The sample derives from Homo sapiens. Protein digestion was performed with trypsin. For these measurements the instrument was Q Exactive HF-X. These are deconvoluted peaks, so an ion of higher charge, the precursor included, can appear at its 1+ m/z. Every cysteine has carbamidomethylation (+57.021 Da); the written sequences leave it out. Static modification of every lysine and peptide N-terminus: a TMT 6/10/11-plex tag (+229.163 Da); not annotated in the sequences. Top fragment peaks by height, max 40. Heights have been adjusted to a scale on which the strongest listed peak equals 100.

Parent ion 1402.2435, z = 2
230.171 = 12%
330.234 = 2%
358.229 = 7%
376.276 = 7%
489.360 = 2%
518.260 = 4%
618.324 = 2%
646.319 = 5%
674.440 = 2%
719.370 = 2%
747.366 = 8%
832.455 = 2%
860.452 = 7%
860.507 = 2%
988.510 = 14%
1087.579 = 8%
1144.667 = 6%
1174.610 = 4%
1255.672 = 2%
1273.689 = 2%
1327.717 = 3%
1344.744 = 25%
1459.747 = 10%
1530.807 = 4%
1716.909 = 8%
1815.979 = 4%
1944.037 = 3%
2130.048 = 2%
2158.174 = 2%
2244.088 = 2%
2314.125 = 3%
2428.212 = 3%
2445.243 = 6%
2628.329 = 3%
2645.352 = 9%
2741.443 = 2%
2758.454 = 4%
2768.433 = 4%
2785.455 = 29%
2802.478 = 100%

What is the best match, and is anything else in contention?
QCQTLQVSVADAEQRGENALK (almost certain, 99%)

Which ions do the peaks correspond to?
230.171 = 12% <cleaved tag>
330.234 = 2% <a1>
358.229 = 7% <b1>
376.276 = 7% <y1>
489.360 = 2% <y2>
518.260 = 4% <b2>
618.324 = 2% <a3>
646.319 = 5% <b3>
674.440 = 2% <y4>
719.370 = 2% <a4>
747.366 = 8% <b4>
832.455 = 2% <a5>
860.452 = 7% <b5>
860.507 = 2% <y6>
988.510 = 14% <b6>
1087.579 = 8% <b7>
1144.667 = 6% <y8>
1174.610 = 4% <b8>
1255.672 = 2% <b9-H2O>
1273.689 = 2% <b9>
1327.717 = 3% <y10-NH3>
1344.744 = 25% <y10>
1459.747 = 10% <b11>
1530.807 = 4% <none>
1716.909 = 8% <y14>
1815.979 = 4% <y15>
1944.037 = 3% <y16>
2130.048 = 2% <b17>
2158.174 = 2% <y18>
2244.088 = 2% <b18>
2314.125 = 3% <none>
2428.212 = 3% <b20>
2445.243 = 6% <none>
2628.329 = 3% <none>
2645.352 = 9% <none>
2741.443 = 2% <none>
2758.454 = 4% <none>
2768.433 = 4% <none>
2785.455 = 29% <none>
2802.478 = 100% <none>

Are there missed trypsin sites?
missed=1; after R15.

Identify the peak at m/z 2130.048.
The peak at m/z 2130.048 belongs to b17, i.e. the first 17 residues (QCQTLQVSVADAEQRGE), charge 1+.

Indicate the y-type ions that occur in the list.
y1, y2, y4, y6, y8, y10, y14, y15, y16 and y18.

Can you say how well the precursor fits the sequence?
The expected m/z is 1402.2423, making the error +0.9 ppm.